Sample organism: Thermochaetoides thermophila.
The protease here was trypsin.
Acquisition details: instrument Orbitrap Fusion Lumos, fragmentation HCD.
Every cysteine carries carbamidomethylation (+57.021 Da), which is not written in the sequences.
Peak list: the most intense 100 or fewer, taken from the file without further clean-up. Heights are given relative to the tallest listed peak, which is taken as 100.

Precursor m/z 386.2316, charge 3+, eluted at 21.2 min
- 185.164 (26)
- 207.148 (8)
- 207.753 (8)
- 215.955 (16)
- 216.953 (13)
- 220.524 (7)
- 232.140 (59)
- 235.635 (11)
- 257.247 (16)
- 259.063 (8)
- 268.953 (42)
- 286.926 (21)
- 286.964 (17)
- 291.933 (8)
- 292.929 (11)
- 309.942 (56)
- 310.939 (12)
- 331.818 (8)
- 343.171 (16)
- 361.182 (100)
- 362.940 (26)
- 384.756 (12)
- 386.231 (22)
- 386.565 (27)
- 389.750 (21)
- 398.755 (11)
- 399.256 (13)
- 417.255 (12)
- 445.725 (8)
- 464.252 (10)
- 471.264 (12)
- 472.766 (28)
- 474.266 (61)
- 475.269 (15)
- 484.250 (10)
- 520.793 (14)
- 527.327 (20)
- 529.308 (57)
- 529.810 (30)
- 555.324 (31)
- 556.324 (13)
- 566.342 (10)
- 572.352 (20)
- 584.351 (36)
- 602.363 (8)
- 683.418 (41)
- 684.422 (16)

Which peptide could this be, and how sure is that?
VIRGEKLEGR
Conf.: 0.99

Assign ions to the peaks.
a2 at 185.164, y2 at 232.140, y3-H2O at 343.171, y3 at 361.182, prec³⁺ at 386.231, prec³⁺ M+1 at 386.565, b7-H2O²⁺ at 389.750, b7²⁺ at 398.755, y8-NH3²⁺ at 464.252, RGEK internal at 471.264, y8²⁺ at 472.766, y4 at 474.266, y4 M+1 at 475.269, y9-NH3²⁺ at 520.793, a5 at 527.327, y9²⁺ at 529.308, y9²⁺ M+1 at 529.810, b5 at 555.324, b5 M+1 at 556.324, y5-H2O at 584.351, y5 at 602.363, b6 at 683.418, b6 M+1 at 684.422

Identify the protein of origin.
AAA+ ATPase domain-containing protein (CTHT_0001590, G0RZ38, Chaetomium thermophilum), residues 784 to 793.